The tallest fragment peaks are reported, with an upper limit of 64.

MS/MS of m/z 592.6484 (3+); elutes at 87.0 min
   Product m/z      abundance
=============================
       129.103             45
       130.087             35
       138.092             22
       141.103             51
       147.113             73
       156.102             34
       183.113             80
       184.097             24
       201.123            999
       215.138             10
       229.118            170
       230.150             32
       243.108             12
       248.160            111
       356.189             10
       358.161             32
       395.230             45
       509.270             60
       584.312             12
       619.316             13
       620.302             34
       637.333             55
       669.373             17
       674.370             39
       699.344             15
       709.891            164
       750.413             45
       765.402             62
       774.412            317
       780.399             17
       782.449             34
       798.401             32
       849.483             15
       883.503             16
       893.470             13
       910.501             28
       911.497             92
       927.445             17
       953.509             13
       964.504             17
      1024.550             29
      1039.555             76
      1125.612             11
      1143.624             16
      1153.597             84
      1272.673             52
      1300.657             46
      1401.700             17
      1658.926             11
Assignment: DLEANLRDVIQNFTK [0.99]
Chemical formula: C77H126N22O26 | Calculated monoisotopic mass: 1774.9214 Da | Mass error: +1.1 ppm | Matched intensity: 74% | Protein match: ATP synthase subunit alpha (SMACR_05959, A0A8S8ZW40) | Precursor neutral mass: 1774.923 Da | Order not fixed by the main ion series: D1-L2, N5-R7
Ion assignments: [(201.123, "a2"), (774.412, "y13(2+)"), (229.118, "b2"), (709.891, "y12(2+)"), (248.160, "y2"), (147.113, "y1"), (765.402, "y13-H2O(2+)"), (509.270, "y4"), (637.333, "y5"), (395.230, "y3"), (129.103, "y1-H2O"), (750.413, "y6"), (674.370, "y11(2+)"), (130.087, "y1-NH3"), (620.302, "y5-NH3"), (358.161, "b3"), (230.150, "y2-H2O"), (927.445, "b8"), (964.504, "y8"), (849.483, "y7"), (619.316, "y5-H2O"), (243.108, "internal QN")]

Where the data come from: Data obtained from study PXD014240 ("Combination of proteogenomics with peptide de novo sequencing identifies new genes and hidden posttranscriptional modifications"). Origin (species): Sordaria macrospora. Sample conditions: strain: R19027 (wild type); genotype: wild type; genome: PRJNA391581; material: mycelium; time: 7 days; medium: BMM liquid medium; method: trypsin digestion, pH 8. Enzyme: trypsin.